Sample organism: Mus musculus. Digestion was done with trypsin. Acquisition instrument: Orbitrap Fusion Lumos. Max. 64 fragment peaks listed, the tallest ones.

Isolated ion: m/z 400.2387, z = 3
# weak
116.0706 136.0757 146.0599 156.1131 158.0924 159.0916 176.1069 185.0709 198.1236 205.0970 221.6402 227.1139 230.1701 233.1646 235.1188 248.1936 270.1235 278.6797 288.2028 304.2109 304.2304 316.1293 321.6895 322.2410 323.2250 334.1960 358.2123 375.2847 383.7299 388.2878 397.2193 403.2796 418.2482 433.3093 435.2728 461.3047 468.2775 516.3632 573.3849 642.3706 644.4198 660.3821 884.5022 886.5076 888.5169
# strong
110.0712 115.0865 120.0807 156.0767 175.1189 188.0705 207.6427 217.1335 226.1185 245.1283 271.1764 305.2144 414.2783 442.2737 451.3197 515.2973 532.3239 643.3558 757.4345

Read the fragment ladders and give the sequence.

Precursor (3+) at m/z 400.2387: neutral mass 1197.694 Da.

y series | from C-terminus | start H2O + H+ (19.018):
y1 175.1189: +156.1011 = R
y2 288.2028: +113.0839 = L/I
y3 435.2728: +147.0700 = F
y4 532.3239: +97.0511 = P
y5 660.3821: +128.0582 = Q
y6 757.4345: +97.0524 = P
End of the y ladder to MH+: 441.27 = H with the terminal +304.21

Sequence matched: [TMTpro]-HPQPFLR (theoretical mass 1197.694 Da). These steps cannot tell L from I.

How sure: 99%
Peak annotations: 110.0712 is imm. H, 120.0807 is imm. F, 158.0924 is y1-17, 175.1189 is y1, 198.1236 is PQ-28 internal, 217.1335 is PF-28 internal, 221.6402 is b1(2+), 226.1185 is PQ internal, 245.1283 is PF internal, 271.1764 is y2-17, 288.2028 is y2, 305.2144 is intact tag, 334.1960 is b3(2+), 358.2123 is PFL internal, 414.2783 is a1, 418.2482 is y3-17, 435.2728 is y3, 442.2737 is b1, 515.2973 is y4-17, 532.3239 is y4, 643.3558 is y5-17, 660.3821 is y5, 757.4345 is y6